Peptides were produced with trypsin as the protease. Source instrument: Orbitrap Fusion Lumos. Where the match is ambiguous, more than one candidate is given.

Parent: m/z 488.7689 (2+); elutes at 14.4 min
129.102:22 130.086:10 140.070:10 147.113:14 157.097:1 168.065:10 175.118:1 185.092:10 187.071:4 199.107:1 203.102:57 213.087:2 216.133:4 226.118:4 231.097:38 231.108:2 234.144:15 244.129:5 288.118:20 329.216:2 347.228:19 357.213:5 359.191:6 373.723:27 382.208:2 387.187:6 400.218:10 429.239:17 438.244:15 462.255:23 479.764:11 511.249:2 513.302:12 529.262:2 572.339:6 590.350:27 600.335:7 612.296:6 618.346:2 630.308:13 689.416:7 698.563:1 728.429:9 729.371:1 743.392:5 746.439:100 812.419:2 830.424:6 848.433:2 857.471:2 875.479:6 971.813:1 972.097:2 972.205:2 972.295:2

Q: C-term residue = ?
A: That is lysine (K).

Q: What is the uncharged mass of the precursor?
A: Using (m/z − 1.00728) × 2, the mass is 975.523 Da.

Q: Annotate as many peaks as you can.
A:
m/z 147.113: y_1
m/z 234.144: y_2
m/z 347.228: y_3
m/z 462.255: y_4
m/z 590.350: y_5
m/z 689.416: y_6
m/z 746.439: y_7
m/z 373.723: y_7(2+)
m/z 875.479: y_8
m/z 438.244: y_8(2+)
m/z 231.097: b_2
m/z 288.118: b_3
m/z 387.187: b_4
m/z 630.308: b_6
m/z 743.392: b_7
m/z 830.424: b_8
m/z 129.102: y_1-H2O
m/z 130.086: y_1-NH3
m/z 216.133: y_2-H2O
m/z 329.216: y_3-H2O
m/z 572.339: y_5-H2O
m/z 728.429: y_7-H2O
m/z 857.471: y_8-H2O
m/z 429.239: y_8-H2O(2+)
m/z 213.087: b_2-H2O
m/z 612.296: b_6-H2O
m/z 812.419: b_8-H2O
m/z 203.102: a_2
m/z 359.191: a_4
m/z 479.764: parent-H2O(2+)
m/z 157.097: int(GV)
m/z 187.071: int(EG)
m/z 244.129: int(KD)
m/z 357.213: int(KDL)
m/z 400.218: int(GVKD)

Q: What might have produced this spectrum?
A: TEGVKDLSK (99%)

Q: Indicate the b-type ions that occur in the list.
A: b2, b3, b4, b6, b7 and b8.

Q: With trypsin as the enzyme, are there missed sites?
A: 1 skipped, after K5.

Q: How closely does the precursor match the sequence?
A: The m/z should be 488.7691 in theory, so the error is -0.4 ppm.

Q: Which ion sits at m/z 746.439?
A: m/z 746.439: y_7, the last 7 residues (GVKDLSK), charge 1+.